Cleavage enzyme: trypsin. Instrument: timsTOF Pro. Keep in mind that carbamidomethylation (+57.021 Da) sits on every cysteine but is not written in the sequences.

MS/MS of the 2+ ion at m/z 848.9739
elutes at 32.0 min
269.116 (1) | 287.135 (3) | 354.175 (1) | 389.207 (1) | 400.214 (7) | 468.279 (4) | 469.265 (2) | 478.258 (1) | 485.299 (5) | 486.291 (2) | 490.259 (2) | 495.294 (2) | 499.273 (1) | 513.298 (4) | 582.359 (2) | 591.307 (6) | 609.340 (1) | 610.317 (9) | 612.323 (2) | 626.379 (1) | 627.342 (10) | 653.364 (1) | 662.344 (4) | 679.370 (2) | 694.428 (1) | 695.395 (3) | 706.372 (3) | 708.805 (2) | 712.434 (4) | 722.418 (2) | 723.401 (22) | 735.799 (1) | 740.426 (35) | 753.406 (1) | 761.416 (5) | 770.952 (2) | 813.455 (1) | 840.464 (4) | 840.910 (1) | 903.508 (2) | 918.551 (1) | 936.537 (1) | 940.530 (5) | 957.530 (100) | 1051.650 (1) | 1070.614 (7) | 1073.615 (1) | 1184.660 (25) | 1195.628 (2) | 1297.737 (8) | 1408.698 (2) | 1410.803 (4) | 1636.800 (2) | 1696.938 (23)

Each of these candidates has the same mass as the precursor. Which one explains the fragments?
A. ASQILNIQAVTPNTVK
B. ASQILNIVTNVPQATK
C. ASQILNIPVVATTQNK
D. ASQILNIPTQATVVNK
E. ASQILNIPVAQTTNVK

Answer: C

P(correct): 99%
Fragment annotation: 957.530: y9, 740.426: b7, 1184.660: y11, 1696.938: prec, 723.401: b7-NH3, 627.342: b6, 610.317: b6-NH3, 1297.737: y12, 400.214: b4, 1070.614: y10, 591.307: y5, 761.416: y7, 712.434: a7, 513.298: b5, 1410.803: y13, 662.344: y6, 468.279: internal-PVVAT, 840.464: prec-NH3++, 287.135: b3, 490.259: y4, 722.418: b7-H2O, 495.294: b5-H2O, 936.537: b9, 389.207: y3, 609.340: b6-H2O, 918.551: b9-H2O, 813.455: y15++